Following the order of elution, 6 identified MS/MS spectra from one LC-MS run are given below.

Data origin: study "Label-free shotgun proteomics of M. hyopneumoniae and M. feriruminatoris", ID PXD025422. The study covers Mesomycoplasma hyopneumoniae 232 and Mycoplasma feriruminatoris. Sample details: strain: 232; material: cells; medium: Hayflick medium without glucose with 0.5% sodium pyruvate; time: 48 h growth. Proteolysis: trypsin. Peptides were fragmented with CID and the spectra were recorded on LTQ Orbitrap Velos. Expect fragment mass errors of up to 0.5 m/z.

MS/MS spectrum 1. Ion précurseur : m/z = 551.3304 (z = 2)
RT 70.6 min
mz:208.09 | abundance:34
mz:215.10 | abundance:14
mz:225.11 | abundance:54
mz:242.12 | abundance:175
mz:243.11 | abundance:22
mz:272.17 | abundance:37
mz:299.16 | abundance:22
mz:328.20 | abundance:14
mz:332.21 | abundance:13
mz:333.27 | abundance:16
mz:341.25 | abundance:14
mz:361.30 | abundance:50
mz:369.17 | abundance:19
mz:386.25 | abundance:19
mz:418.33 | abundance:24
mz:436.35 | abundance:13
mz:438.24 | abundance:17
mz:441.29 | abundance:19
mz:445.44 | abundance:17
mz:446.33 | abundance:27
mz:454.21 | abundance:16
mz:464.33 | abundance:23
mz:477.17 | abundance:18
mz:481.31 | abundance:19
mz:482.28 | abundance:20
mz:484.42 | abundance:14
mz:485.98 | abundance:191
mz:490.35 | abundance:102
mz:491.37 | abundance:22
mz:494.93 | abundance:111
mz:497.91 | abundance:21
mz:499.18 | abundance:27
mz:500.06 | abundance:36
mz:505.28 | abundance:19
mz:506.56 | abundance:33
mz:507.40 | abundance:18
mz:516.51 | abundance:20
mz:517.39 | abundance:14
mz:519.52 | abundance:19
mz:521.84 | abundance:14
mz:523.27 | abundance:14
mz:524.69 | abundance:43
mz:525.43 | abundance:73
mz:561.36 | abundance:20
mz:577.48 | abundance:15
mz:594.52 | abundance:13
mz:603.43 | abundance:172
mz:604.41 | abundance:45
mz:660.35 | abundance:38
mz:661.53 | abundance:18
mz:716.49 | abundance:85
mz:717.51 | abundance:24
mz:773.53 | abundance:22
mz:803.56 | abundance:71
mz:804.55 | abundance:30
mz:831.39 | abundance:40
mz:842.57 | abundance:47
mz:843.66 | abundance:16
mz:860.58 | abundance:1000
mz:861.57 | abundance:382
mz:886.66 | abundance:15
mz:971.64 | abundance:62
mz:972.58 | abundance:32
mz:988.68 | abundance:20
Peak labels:
  860.58 y8
  861.57 y8+i
  485.98 y9-18^2
  242.12 b2
  603.43 y5
  494.93 y9^2
  490.35 y4
  716.49 y6
  803.56 y7
  971.64 y9-17
  225.11 b2-17
  361.30 y3
  604.41 y5+i
  972.58 y9-17+i
  804.55 y7+i
  717.51 y6+i
  491.37 y4+i
  299.16 b3
Candidates:
1. LQGSILETLK	almost certain
PTMs: none
Theoretical neutral mass: 1100.6441 Da
Error: +1.9 ppm
Intensity explained: 72%
Taxon: Mesomycoplasma hyopneumoniae
Order not fixed by the main ion series: T8-K10

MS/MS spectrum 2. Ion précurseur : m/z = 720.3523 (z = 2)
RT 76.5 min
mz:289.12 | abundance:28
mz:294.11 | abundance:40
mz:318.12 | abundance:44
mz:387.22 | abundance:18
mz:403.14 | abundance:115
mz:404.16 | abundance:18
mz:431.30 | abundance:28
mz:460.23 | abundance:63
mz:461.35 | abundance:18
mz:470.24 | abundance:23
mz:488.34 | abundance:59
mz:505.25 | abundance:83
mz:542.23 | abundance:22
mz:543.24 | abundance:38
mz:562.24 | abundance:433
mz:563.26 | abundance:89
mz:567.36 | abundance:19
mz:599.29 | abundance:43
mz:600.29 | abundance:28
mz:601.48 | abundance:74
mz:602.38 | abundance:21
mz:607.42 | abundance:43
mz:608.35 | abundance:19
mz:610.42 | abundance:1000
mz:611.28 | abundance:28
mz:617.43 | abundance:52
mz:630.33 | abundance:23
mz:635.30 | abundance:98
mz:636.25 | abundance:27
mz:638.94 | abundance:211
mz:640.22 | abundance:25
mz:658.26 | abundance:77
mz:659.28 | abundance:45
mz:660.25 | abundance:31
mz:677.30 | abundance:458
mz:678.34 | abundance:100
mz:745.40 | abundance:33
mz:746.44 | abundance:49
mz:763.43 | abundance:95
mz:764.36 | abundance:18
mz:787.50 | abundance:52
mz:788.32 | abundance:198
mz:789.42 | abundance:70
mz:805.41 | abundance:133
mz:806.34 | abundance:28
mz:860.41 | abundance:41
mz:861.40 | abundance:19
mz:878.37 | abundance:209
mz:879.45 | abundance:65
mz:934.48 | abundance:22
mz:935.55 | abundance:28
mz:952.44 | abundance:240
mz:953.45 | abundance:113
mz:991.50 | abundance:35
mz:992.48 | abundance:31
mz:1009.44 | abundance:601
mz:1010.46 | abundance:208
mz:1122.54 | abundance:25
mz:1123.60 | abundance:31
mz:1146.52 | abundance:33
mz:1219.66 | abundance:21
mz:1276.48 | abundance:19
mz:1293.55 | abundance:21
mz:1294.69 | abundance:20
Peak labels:
  610.42 y11^2
  1009.44 y9
  677.30 y6
  562.24 y10^2
  952.44 y8
  638.94 y12^2
  1010.46 y9+i
  788.32 y7-17
  805.41 y7
  403.14 y7^2 or a4
  953.45 y8+i
  678.34 y6+i
  635.30 b6
  763.43 b7
  563.26 y5
  505.25 y9^2
  789.42 y7-17+i
  460.23 a5
  617.43 b6-18
  746.44 b7-17
  318.12 b3
  860.41 b8-17
  294.11 y2
  991.50 y9-18
  1146.52 b11
  745.40 b7-18
  431.30 b4
  806.34 y7+i
  636.25 b6+i
  1122.54 y10
  470.24 b5-18
  1293.55 b12
  1219.66 y11
  1294.69 b12+i
  861.40 b8-17+i
  764.36 b7+i
Candidates:
1. YGPIGFQNGPDFK	almost certain
PTMs: none
Theoretical neutral mass: 1438.6881 Da
Error: +1.3 ppm
Intensity explained: 81%
Order not fixed by the main ion series: G9-D11

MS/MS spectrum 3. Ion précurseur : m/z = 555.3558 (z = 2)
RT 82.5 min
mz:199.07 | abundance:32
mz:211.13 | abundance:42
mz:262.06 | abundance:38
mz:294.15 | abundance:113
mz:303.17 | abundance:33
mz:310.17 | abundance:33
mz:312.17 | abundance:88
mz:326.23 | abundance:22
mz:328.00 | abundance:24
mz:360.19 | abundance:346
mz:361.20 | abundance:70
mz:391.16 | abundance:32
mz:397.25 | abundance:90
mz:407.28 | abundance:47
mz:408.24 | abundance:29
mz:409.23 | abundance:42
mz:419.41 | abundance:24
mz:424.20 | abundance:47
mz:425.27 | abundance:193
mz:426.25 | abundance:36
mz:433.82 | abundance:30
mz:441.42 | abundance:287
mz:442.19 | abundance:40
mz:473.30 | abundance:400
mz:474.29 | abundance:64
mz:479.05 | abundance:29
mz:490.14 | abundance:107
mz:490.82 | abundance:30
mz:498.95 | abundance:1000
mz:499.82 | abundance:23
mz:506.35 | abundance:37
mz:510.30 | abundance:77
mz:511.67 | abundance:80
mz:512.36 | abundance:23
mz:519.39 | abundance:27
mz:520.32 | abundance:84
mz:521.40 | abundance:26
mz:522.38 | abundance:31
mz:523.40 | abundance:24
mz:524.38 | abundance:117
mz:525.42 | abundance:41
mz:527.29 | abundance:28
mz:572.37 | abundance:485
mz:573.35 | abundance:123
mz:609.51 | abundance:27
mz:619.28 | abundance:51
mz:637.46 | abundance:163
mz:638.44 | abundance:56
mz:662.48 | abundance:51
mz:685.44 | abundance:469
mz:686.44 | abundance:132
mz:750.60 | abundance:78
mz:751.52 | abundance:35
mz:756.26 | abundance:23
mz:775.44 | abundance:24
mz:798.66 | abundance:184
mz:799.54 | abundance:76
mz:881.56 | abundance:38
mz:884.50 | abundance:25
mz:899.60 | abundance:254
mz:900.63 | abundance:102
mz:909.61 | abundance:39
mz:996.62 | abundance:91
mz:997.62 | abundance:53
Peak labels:
  498.95 y9^2
  572.37 y5
  685.44 y6
  473.30 y4
  360.19 y3
  441.42 y8-18^2
  899.60 y8
  425.27 b4
  798.66 y7
  637.46 b6
  686.44 y6+i
  573.35 y5+i
  294.15 b3-18
  900.63 y8+i
  996.62 y9
  397.25 a4
  312.17 b3
  520.32 b5-18
  750.60 b7
  799.54 y7+i
  361.20 y3+i
  474.29 y4+i
  638.44 b6+i
  997.62 y9+i
  407.28 b4-18
  211.13 b2
  881.56 y8-18
  426.25 b4+i
  751.52 b7+i
  303.17 y2
  521.40 b5-18+i
Candidates:
1. IPTLLVLGQR	almost certain
PTMs: none
Theoretical neutral mass: 1108.6968 Da
Error: +0.2 ppm
Intensity explained: 80%
Taxon: Mesomycoplasma hyopneumoniae
Order not fixed by the main ion series: Q9-R10

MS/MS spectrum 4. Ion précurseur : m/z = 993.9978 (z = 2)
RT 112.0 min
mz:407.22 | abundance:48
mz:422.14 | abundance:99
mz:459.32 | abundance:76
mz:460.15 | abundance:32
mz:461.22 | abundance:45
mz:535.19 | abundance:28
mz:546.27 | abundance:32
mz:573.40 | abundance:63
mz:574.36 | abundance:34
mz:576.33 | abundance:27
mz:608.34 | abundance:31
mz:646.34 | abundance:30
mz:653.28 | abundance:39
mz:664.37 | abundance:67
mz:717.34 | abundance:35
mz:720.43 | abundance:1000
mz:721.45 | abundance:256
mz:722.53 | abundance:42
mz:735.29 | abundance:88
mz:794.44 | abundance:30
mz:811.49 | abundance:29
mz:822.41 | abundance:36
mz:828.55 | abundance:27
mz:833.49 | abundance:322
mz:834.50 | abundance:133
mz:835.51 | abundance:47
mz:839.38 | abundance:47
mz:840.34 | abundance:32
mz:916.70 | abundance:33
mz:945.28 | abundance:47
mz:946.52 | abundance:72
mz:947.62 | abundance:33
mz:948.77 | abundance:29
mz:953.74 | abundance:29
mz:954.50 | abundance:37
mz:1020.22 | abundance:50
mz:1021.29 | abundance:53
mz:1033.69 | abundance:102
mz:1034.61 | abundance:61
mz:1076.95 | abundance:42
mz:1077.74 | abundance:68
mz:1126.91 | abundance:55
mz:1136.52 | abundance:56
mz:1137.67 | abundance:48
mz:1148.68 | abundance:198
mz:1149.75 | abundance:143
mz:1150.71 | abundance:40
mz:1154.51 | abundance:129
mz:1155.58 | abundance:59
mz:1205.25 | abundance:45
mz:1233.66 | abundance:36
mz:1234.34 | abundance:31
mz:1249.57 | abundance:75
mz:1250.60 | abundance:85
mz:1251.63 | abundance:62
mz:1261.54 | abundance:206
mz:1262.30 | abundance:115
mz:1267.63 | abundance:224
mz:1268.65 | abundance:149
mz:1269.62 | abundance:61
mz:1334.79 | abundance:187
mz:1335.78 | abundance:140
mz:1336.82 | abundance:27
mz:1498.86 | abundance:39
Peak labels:
  720.43 y6
  833.49 y7
  721.45 y6+i
  1267.63 b10
  1148.68 y10
  1334.79 y11
  1268.65 b10+i
  1149.75 y10+i
  1335.78 y11+i
  834.50 y7+i
  1154.51 b9
  1033.69 y9
  1250.60 b10-17
  1249.57 b10-18
  946.52 y8
  1251.63 b10-17+i
  1034.61 y9+i
  1155.58 b9+i
  1136.52 b9-18
  1137.67 b9-18+i
  407.22 y3
  839.38 b6
  653.28 b5
  954.50 b7
  822.41 b6-17
  947.62 y8+i
  840.34 b6+i
  811.49 a6
Candidates:
1. FVNEYWDSLLPSEFIK	highly likely
PTMs: none
Theoretical neutral mass: 1985.9775 Da
Error: +1.8 ppm
Intensity explained: 67%
Taxon: Mesomycoplasma hyopneumoniae
Order not fixed by the main ion series: F1-Y5, P11-E13, F14-K16

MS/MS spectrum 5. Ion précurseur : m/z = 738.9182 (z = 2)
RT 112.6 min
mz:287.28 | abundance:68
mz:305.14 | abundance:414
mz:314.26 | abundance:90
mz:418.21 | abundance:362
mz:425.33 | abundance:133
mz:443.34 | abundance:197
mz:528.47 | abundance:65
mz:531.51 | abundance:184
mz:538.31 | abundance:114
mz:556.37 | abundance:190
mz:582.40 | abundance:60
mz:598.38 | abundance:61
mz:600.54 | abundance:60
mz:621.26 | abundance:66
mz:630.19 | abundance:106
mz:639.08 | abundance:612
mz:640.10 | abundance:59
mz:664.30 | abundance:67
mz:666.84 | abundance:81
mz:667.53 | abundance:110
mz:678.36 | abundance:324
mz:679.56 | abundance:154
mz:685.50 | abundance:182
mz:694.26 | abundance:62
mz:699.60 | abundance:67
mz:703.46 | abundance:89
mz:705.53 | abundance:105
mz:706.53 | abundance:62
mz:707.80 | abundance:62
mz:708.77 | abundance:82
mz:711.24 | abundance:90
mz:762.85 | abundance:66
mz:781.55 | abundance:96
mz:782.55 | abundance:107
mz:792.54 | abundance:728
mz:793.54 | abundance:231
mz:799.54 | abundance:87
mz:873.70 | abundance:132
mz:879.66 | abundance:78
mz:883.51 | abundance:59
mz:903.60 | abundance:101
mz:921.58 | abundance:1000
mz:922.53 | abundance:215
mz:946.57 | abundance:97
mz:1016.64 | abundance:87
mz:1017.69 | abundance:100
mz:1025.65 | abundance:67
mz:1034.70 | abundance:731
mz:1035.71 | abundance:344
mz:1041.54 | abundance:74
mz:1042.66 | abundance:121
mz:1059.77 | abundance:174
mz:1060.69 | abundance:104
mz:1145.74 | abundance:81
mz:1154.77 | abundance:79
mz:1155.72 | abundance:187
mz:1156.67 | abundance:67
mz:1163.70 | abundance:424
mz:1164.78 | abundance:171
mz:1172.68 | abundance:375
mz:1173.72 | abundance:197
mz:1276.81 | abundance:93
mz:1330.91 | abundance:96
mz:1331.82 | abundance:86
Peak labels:
  921.58 y8
  1034.70 y9
  792.54 y7
  639.08 y11^2
  1163.70 y10
  305.14 y3
  1172.68 b10
  418.21 y4
  1035.71 y9+i
  678.36 y6
  793.54 y7+i
  922.53 y8+i
  1173.72 b10+i
  443.34 b4
  556.37 b5
  1155.72 b10-17
  531.51 y5
  685.50 b6
  1059.77 b9
  1164.78 y10+i
  425.33 b4-18
  1042.66 b9-17
  538.31 b5-18
  667.53 b6-18
  782.55 b7-17
  1060.69 b9+i
  903.60 y8-18
  1017.69 y9-17
  946.57 b8
  1330.91 b12
  781.55 b7-18
  1276.81 y11
  314.26 b3
  799.54 b7
  1016.64 y9-18
  1331.82 b12+i
  1145.74 y10-18
  1154.77 b10-18
  1041.54 b9-18
  287.28 y3-18
  1156.67 b10-17+i
  528.47 a5
  582.40 y10^2
Candidates:
1. SLLELENFLIGTK	almost certain
PTMs: none
Theoretical neutral mass: 1475.8235 Da
Error: -1.1 ppm
Intensity explained: 85%
Taxon: Mesomycoplasma hyopneumoniae
Order not fixed by the main ion series: S1-L2, G11-T12

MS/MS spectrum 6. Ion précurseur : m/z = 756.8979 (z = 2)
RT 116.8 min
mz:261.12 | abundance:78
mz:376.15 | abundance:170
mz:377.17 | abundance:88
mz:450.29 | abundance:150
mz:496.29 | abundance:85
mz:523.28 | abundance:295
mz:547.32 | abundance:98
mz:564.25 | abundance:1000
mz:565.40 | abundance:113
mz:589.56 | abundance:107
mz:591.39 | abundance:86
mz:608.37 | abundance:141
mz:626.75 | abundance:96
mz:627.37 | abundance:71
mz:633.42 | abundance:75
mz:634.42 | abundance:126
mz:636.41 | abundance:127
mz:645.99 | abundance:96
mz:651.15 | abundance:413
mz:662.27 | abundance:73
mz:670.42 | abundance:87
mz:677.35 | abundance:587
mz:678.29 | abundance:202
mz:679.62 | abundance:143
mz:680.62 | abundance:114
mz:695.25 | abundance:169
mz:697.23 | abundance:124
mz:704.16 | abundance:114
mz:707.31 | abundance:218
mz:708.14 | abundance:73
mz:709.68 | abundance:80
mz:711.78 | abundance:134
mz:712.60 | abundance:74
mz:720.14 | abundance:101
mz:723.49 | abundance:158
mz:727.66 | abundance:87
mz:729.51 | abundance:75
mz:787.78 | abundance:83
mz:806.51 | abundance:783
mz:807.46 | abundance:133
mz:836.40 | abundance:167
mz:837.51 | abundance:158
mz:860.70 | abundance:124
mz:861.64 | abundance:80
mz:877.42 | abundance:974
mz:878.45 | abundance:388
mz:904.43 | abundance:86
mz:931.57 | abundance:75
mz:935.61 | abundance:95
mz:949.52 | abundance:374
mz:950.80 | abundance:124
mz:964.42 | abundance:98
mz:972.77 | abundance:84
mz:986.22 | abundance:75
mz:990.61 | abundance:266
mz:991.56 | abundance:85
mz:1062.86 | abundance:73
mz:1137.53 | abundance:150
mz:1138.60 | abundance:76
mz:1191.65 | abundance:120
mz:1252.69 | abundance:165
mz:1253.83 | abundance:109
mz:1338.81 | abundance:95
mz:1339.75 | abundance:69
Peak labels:
  564.25 y4
  877.42 y7
  806.51 y6
  677.35 y5
  878.45 y7+i
  949.52 b8
  523.28 b4
  990.61 y8
  707.31 b6
  678.29 y5+i
  376.15 b3
  836.40 b7
  1252.69 y10
  450.29 y3
  1137.53 y9
  608.37 a5
  807.46 y6+i
  636.41 b5
  1191.65 b10
  565.40 y4+i
  1253.83 y10+i
  547.32 y4-17
  626.75 y10^2
  1338.81 b11
  991.56 y8+i
  261.12 b2
  1138.60 y9+i
  931.57 b8-18
  708.14 b6+i
  1339.75 b11+i
Candidates:
1. IFDFLAEINQFR	almost certain
PTMs: none
Theoretical neutral mass: 1511.7773 Da
Error: +2.6 ppm
Intensity explained: 66%
Taxon: Mesomycoplasma hyopneumoniae
Order not fixed by the main ion series: I1-F2